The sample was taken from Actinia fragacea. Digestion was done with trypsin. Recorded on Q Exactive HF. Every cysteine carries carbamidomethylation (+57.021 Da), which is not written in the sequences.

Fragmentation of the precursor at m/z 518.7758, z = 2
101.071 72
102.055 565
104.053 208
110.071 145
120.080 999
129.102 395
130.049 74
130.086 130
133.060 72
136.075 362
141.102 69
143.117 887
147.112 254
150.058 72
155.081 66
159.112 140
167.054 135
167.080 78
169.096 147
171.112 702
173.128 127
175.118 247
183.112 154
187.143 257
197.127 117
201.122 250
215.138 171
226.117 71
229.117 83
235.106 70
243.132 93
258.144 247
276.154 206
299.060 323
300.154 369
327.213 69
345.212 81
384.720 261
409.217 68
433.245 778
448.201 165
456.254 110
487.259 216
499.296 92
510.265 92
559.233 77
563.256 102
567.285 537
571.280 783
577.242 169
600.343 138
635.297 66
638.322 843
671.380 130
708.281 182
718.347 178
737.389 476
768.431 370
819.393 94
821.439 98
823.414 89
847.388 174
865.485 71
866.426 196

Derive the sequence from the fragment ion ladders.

From precursor m/z 518.7758 and charge 2+, the neutral mass comes to 1035.537 Da.

In the y series, reading runs from the C-terminus and begins at water plus a proton (19.018):
y1 175.118: +156.100 = R
y3 409.217: +234.099 = a gap that could be A + Y, or F + S, or H + P
y4 510.265: +101.048 = T
y5 567.285: +57.020 = G
y6 638.322: +71.037 = A
y7 737.389: +99.067 = V
y8 866.426: +129.037 = E
Intact peptide (MH+) less the final y ion: 170.12 = a gap that could be A + V, or G + L/I

b series, N-terminal end first, starting from the mass of a proton (1.007):
b2 171.112: +170.105 = a gap that could be A + V, or G + L/I
b3 300.154: +129.042 = E

Combined: [170.105]EVAGT[234.099]R. These steps give only the mass of each gap.

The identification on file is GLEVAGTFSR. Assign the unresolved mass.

The gap of 170.105 is GL, calculated 170.106.
The gap of 234.099 is FS, calculated 234.100.
Peptide mass: 1035.535 Da (calculated).

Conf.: 99%
Fragment assignments: 175.118 = y1 | 409.217 = y3 | 510.265 = y4 | 567.285 = y5 | 638.322 = y6 | 737.389 = y7 | 866.426 = y8 | 171.112 = b2 | 300.154 = b3 | 143.117 = a2 | 102.055 = immonium E | 120.080 = immonium F
Probably co-isolated: RGLEDFEMEGDEK [z=3] - 147.112 = y1 | 276.154 = y2 | 327.213 = b3 | 448.201 = y4 | 456.254 = b4 | 571.280 = b5 | 577.242 = y5 | 708.281 = y6 | 718.347 = b6 | 847.388 = b7